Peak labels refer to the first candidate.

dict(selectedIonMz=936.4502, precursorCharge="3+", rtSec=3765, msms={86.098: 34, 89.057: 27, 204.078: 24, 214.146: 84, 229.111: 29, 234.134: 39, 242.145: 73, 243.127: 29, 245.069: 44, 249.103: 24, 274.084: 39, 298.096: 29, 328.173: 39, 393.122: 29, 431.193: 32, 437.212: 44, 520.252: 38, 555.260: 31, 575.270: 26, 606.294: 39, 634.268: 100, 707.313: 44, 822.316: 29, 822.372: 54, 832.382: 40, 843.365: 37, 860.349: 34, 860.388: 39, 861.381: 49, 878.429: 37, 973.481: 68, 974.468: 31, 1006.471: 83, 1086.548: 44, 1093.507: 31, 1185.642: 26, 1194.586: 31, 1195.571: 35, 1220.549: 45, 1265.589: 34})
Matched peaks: y_6 = 707.31; y_9 +ALD = 1006.47; y_10 +S = 1093.51; y_12 +AT = 1265.59; b_2 +[+57.0215]-AL = 242.15; b_7 = 860.39; b_8 +I = 973.48; b_9 +L = 1086.55; y_5-H2O = 575.27; b_7-NH3 = 843.37; a_7 = 832.38; imm. L/I = 86.10
Match: [+57.0215]-ALYDNPEILVLDEATSALDNETESK - 35%; alternatively anything else - 65%
Measured neutral mass: 2806.329 Da

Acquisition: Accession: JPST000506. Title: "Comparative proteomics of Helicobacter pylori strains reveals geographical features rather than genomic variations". Sample conditions: organism: Helicobacter pylori. Cleaved with trypsin.